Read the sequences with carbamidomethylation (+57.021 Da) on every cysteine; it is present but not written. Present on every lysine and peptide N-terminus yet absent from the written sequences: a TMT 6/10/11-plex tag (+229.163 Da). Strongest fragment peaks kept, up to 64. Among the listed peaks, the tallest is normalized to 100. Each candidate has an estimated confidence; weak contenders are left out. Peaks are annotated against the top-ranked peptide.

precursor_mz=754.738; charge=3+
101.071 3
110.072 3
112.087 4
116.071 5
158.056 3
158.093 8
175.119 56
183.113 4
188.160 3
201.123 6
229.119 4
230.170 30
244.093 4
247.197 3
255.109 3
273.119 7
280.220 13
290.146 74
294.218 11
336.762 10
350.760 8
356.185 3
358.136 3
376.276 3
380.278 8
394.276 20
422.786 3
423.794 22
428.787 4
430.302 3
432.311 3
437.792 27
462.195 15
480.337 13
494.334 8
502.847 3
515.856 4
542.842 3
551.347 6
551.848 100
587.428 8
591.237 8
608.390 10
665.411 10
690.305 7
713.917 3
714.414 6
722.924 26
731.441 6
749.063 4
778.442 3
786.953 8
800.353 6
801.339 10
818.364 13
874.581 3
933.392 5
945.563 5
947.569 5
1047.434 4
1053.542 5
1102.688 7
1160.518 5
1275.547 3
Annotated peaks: y1 +R (175.119); y2 +D (290.146); y4 +GD (462.195); y5 +E (591.237); y6 +V (690.305); y7 +Q (818.364); y8 +D (933.392); y9 +N (1047.434); y10 +L (1160.518); y11 +D (1275.547); b1 +K (587.428); b1 2+ (294.218); b2 2+ +L (350.760); b3 2+ +S (394.276); b4 +S (874.581); b4 2+ (437.792); b5 2+ +I (494.334); b6 +D (1102.688); b6 2+ (551.848); b7 2+ +L (608.390); b8 2+ +N (665.411); b9 2+ +D (722.924); b10 2+ +Q (786.953); y1-NH3 (158.093); y2-NH3 (273.119); y7-H2O (800.353); y7-NH3 (801.339); b4-H2O 2+ (428.787); b6-H2O 2+ (542.842); b9-H2O 2+ (713.917); b9-NH3 2+ (714.414); b10-NH3 2+ (778.442); parent-NH3 3+ (749.063); internal LS-H2O (183.113); internal LS (201.123); internal ID (229.119); internal DQ (244.093); internal NDQ (358.136); imm(Q) (101.071); imm(R-NH3) (112.087); whole tag (230.170)
Shortlist:
* KLSSIDLNDQVEGDDR	0.99
PTMs: only the fixed ones | Formula: C89[13C]8H162N24[15N]2O35 | Share of listed intensity explained: 80% | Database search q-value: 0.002 | Protein match: Obscurin (Obscn, A2AAJ9) | Protein's organism: Mus musculus | Neutral mass: 2261.192 Da | Peptide ends: one end was not made by the enzyme | Order taken from the database: G13-D14

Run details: The sample analysed here came from Mus musculus. Conditions of this sample: strain: C57BL/6 background; material: tibialis anterior muscle; health: mixed: healthy and Duchenne muscular dystrophy models; multiplexed genotypes: wild type, mdx, mdx52 (3 mice each); fraction: IEF fraction 24. Digestion: trypsin. Acquired on Q Exactive with HCD.